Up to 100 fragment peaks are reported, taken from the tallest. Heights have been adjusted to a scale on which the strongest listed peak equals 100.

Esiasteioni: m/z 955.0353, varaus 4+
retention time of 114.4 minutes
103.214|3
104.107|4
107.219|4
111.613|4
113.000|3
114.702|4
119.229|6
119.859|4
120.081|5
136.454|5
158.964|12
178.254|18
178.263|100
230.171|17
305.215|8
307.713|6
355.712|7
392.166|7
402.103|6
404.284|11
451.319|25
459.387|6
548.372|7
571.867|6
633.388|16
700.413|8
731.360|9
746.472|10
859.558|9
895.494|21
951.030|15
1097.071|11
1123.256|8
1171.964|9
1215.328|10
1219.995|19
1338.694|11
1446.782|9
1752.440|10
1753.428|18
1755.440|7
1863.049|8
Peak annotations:
m/z 120.081: Imm-F
m/z 305.215: tag ion
m/z 404.284: b1
m/z 451.319: y1
m/z 571.867: y4^2+
m/z 633.388: b3
m/z 700.413: y6^2+
m/z 746.472: b4
m/z 859.558: b5
m/z 895.494: b13^2+
First choice: (tmtpro)-VTQILQSPAFREDLEC(cam)LIQEQMK(tmtpro)K(tmtpro)
P(correct): 90%
PTMs: a TMTpro tag on the N-terminus, carbamidomethylation on C16, a TMTpro tag on K23 and a TMTpro tag on K24
Formula: C150[13C]21H285N37[15N]6O49S2
Calculated monoisotopic mass: 3816.1099 Da
Intensity explained: 25%
Backbone bonds with an ion: 8 of 23
Species: Mus musculus
Measured neutral mass: 3816.112 Da

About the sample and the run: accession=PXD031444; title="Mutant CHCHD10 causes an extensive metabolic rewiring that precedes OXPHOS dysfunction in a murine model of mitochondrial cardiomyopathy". The sample was taken from Mus musculus. Experimental condition: material: heart. Digestion protease: trypsin. Fragmentation: HCD; instrument: Orbitrap Fusion Lumos.